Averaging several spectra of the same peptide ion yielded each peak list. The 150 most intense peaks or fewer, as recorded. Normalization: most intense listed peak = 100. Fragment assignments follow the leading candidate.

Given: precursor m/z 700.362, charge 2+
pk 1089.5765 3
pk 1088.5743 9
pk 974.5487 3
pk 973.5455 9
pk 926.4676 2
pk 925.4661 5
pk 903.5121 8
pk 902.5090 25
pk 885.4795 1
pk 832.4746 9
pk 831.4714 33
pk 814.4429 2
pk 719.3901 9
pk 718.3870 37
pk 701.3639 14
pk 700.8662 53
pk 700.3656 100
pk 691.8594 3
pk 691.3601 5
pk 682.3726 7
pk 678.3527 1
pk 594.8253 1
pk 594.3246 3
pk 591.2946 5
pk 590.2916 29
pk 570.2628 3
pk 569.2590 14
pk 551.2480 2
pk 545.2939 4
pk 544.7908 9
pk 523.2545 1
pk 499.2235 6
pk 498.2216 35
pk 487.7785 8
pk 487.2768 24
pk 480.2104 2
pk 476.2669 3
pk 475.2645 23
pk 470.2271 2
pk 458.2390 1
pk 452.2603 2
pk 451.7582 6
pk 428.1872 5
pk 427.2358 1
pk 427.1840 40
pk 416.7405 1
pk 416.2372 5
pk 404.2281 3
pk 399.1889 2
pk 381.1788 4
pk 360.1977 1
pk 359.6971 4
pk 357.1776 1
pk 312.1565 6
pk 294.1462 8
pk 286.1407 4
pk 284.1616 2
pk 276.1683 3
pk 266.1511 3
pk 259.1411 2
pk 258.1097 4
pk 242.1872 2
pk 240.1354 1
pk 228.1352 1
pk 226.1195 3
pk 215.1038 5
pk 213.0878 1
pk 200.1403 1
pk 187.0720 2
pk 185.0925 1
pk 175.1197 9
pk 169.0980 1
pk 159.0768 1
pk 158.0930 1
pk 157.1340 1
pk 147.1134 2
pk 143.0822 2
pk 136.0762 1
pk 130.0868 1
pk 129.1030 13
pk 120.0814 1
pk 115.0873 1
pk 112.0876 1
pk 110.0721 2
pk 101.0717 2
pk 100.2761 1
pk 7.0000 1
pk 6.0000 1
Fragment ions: y(1) (175.1197), y(2) (276.1683), y(3) (404.2281), y(4) (475.2645), y(5) (590.2916), y(6) (718.3870), y(6)²⁺ (359.6971), y(7) (831.4714), y(7)²⁺ (416.2372), y(8) (902.5090), y(8)²⁺ (451.7582), y(9) (973.5455), y(9)²⁺ (487.2768), y(10) (1088.5743), y(10)²⁺ (544.7908), y(11)²⁺ (594.3246), b(2) (213.0878), b(3) (312.1565), b(4) (427.1840), b(5) (498.2216), b(6) (569.2590), b(9) (925.4661), y(1)-NH3 (158.0930), y(2)-NH3 (259.1411), y(4)-NH3 (458.2390), y(7)-NH3 (814.4429), y(8)-NH3 (885.4795), b(3)-H2O (294.1462), b(5)-H2O (480.2104), b(6)-H2O (551.2480), a(2) (185.0925), a(3) (284.1616), a(4) (399.1889), a(5) (470.2271), precursor-H2O²⁺ (691.3601), precursor²⁺ (700.3656), int(AA-CO) (115.0873), int(AA) (143.0822), int(DA-CO) (159.0768), int(DA) (187.0720), int(VD) (215.1038), int(LK) (242.1872), int(DAA) (258.1097), int(VDA) (286.1407), int(VDAA) (357.1776), imm. Q (101.0717), imm. R-NH3 (112.0876), y(6)²⁺+i (360.1977), y(7)²⁺+i (416.7405), b(4)+i (428.1872), y(8)²⁺+i (452.2603), y(4)+i (476.2669), y(9)²⁺+i (487.7785), b(5)+i (499.2235), y(10)²⁺+i (545.2939), b(6)+i (570.2628), y(5)+i (591.2946), y(11)²⁺+i (594.8253), precursor-H2O²⁺+i (691.8594), precursor²⁺+i (700.8662), precursor²⁺+2i (701.3639), y(6)+i (719.3901), y(7)+i (832.4746), y(8)+i (903.5121), b(9)+i (926.4676), y(9)+i (974.5487), y(10)+i (1089.5765)
Matches:
#1 Q[-17.0265]TVDAALKDAQTR: 99%
Modifications: cyclisation to pyroglutamate on Q1; Monoisotopic mass: 1398.7103 Da; Share of listed intensity explained: 93%; Backbone bonds with an ion: 11 of 12; Residues the ladder does not order: Q1-T2

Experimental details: Sample source (organism): Escherichia coli. The technique used to fragment the peptides was HCD.